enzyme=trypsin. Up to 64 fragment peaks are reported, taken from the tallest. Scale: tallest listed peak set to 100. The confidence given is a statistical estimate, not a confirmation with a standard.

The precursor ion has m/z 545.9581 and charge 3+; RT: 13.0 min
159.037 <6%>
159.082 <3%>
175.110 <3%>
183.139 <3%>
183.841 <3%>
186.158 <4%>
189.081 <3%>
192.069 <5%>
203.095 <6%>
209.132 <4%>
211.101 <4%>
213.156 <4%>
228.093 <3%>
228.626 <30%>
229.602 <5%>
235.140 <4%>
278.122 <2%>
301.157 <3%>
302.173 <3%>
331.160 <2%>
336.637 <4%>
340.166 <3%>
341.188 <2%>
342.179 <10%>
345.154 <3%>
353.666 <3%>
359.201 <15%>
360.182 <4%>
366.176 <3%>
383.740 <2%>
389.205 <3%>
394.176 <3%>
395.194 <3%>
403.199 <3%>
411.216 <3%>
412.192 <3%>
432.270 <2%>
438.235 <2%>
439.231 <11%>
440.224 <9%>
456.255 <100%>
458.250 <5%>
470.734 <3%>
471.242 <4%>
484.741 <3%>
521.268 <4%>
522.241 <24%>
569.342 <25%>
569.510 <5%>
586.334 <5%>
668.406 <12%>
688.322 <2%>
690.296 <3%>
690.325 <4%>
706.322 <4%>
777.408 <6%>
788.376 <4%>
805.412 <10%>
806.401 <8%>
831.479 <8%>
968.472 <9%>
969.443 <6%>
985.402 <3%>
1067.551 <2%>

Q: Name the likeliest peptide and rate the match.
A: GQAHQPSVYVLPPSR 99%

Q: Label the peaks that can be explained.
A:
y4	456.255
y5	569.342
b5	522.241
y3	359.201
y6	668.406
y4-NH3	439.231
y3-NH3	342.179
b9	968.472
y7	831.479
b8-NH3	788.376
b7	706.322
b7-NH3^2	345.154
b8^2	403.199
b9^2	484.741
b7^2	353.666
b4	394.176
b4-NH3^2	189.081
b7-H2O	688.322
y3-H2O	341.188

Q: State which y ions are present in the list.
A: y3, y4, y5, y6 and y7.

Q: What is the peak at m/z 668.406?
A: The identity of the m/z 668.406 peak is y6: the last 6 residues (VLPPSR), charge 1+.

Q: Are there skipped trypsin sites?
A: There are none.

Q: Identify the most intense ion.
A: Identity of m/z 456.255: y4 - the last 4 residues (PPSR), charge 1+.